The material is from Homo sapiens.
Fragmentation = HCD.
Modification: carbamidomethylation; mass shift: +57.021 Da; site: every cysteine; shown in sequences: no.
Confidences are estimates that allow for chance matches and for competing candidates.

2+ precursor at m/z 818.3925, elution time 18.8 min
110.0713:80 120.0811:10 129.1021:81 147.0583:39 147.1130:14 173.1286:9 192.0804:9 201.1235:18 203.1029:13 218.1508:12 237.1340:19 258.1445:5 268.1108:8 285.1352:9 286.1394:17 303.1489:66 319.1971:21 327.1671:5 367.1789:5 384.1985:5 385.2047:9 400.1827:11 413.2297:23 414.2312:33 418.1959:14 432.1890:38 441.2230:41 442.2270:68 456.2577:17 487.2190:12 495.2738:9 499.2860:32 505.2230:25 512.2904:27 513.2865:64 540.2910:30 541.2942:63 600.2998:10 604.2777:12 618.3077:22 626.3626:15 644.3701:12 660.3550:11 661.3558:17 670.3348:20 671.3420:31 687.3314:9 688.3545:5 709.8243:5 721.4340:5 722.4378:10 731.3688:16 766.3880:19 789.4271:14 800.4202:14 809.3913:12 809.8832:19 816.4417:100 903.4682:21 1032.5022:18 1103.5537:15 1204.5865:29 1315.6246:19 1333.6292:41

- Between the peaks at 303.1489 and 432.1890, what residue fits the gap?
  A gap of 129.0401 fits glutamate (E), residue mass 129.0426.

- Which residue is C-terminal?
  Lysine, symbol K.

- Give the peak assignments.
  147.1130 (y1 +K); 218.1508 (y2 +A); 319.1971 (y3 +T); 456.2577 (y4 +H); 513.2865 (y5 +G); 626.3626 (y6 +L); 789.4271 (y7 +Y); 903.4682 (y8 +N); 1032.5022 (y9 +E); 1103.5537 (y10 +A); 1204.5865 (y11 +T); 1333.6292 (y12 +E); 731.3688 (y13 2+ +K); 303.1489 (b2 +(+43.01)-MK); 432.1890 (b3 +E); 604.2777 (b5 +TA); 709.8243 (b12 2+); 129.1021 (y1-H2O); 201.1235 (y2-NH3); 495.2738 (y5-H2O); 1315.6246 (y12-H2O); 285.1352 (b2-H2O); 147.0583 (a1); 809.3913 (p-H2O 2+); 809.8832 (p-NH3 2+); 258.1445 (internal-KE); 110.0713 (imm. H)

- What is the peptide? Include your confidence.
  {"(+43.01)-MKETAENYLGHTAK": 0.99}

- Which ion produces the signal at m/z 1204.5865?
  m/z 1204.5865 is y11: the last 11 residues (TAENYLGHTAK), charge 1+.

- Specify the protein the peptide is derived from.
  Stress-70 protein, mitochondrial (HSPA9, P38646), residues 174 to 187.